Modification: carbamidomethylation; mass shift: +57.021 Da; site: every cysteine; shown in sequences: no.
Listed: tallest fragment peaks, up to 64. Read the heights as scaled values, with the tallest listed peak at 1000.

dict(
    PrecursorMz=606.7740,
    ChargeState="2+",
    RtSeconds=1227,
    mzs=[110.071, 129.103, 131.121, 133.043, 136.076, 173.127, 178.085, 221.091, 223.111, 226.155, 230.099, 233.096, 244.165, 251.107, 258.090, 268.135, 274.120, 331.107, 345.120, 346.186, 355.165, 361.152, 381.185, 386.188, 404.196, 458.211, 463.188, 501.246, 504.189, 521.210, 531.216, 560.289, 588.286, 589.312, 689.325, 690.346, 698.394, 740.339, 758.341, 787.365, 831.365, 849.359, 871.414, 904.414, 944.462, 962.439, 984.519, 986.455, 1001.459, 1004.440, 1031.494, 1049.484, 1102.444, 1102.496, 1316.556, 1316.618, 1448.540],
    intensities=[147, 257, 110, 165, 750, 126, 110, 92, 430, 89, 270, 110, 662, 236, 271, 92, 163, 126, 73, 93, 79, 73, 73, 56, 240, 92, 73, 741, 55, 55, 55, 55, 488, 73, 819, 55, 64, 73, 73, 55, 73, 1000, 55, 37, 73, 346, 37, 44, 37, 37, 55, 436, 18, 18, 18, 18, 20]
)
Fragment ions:
ion	m/z
y2 +PK	244.17
y3 +C	404.20
y4 +P	501.25
y5 +S	588.29
y6 +T	689.33
y7 +C	849.36
y8 +L	962.44
y9 +S	1049.48
b2 +YS	251.11
y1-18	129.10
y2-18	226.16
y3-18	386.19
y7-18	831.37
b2-18	233.10
a2	223.11
PC internal	258.09
LC internal	274.12
SPC internal	345.12
SLC internal	361.15
imm(C(cam))	133.04
imm(Y)	136.08
Interpretation: YSLCTSPCPK 99%
PTMs: only the fixed ones
Molecular formula: C51H81N13O17S2
Monoisotopic mass: 1211.5315 Da
Cleavages seen: 8 of 9
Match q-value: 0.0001
Source protein: Zonadhesin (ZAN, P57999)
Neutral mass: 1211.533 Da

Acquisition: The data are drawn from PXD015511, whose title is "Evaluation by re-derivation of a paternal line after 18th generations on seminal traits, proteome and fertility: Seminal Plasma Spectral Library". Sample source (organism): Oryctolagus cuniculus. Sample details: strain: paternal line R; material: seminal plasma; extract: 1D SDS-PAGE gel slices, in-gel trypsin digest. For digestion, trypsin was used. Data acquired on TripleTOF 5600.